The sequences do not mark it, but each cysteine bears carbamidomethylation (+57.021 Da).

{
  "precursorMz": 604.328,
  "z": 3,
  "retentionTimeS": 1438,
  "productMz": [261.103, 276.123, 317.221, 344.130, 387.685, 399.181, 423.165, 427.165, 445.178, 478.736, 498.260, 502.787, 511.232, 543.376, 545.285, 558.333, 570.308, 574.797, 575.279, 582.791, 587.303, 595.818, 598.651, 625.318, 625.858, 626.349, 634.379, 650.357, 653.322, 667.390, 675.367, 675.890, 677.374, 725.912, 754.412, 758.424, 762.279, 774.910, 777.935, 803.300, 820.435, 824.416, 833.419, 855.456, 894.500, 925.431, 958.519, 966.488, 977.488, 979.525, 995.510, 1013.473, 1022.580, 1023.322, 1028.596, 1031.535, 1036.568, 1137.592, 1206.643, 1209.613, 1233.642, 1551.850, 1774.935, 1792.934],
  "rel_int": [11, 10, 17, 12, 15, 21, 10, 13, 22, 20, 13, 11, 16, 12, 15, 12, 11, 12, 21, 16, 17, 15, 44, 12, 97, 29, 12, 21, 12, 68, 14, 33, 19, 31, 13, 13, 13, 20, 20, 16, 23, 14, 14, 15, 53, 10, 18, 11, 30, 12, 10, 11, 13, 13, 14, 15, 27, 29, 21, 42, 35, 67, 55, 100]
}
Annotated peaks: 317.221 = y3; 667.390 = y6; 894.500 = y8; 1022.580 = y9; 1137.592 = y10; 625.858 = y11++; 675.367 = y12++; 725.912 = y13++; 1551.850 = y14; 650.357 = y6-NH3; 1233.642 = y11-NH3; 833.419 = y15-NH3++; 344.130 = b3-NH3; 445.178 = b4-NH3; 1013.473 = b9-H2O; 824.416 = b15-NH3++; 598.651 = p-NH3+++
Proposed peptide: QMTTVLDQNIHNVAVK (confident, 99%)
Elemental formula: C77H131N23O25S
Explained intensity: 38%
Cleavages seen: 9 of 15
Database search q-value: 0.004
Order not fixed by the main ion series: Q1-M2, N9-I10, H11-V13, A14-K16

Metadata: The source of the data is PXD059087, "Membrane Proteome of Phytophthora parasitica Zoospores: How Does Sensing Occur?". The material is from Phytophthora nicotianae. The sample: material: zoospore flagella membrane fraction; time: zoospore stage; medium: V8 liquid medium, then 2% water agar for 7 days, zoospores released in water; extract: membrane-enriched (Mem-PER), SDS-PAGE gel band in-gel tryptic digest. The digest was prepared with trypsin. The mass spectrometer used for acquisition was timsTOF Pro.